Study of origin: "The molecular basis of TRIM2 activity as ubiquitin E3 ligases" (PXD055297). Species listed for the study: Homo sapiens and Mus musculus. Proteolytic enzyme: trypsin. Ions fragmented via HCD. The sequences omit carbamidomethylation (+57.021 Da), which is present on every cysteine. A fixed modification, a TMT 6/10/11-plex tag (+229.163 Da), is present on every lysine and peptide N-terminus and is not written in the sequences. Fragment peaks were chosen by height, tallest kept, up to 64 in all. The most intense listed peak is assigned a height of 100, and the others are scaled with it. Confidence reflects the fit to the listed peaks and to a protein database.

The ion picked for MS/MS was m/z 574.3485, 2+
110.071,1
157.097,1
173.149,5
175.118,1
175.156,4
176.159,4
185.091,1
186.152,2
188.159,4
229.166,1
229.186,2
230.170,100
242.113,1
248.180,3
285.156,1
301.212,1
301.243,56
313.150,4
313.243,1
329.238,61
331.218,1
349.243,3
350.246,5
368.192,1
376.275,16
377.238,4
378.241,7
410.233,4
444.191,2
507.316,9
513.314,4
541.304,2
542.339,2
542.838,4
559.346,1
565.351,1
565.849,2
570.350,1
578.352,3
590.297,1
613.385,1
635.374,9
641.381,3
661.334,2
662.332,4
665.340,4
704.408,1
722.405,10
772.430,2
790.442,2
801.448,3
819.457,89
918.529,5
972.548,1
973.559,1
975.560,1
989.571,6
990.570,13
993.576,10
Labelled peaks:
157.097: internal PS-CO
185.091: internal PS
230.170: intact tag
242.113: internal PSG
301.243: a1
313.150: internal PSGA
329.238: b1
376.275: y1
410.233: y6^2
444.191: internal PSGAM
507.316: y2
570.350: b4
578.352: y3
613.385: a5
635.374: y4
641.381: b5
722.405: y5
801.448: y6-H2O
819.457: y6
Peptide candidates:
1) VPSGAMK, 0.99
Explained intensity: 76% | Bond coverage: 6 of 6 | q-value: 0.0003 | Neutral mass: 1146.682 Da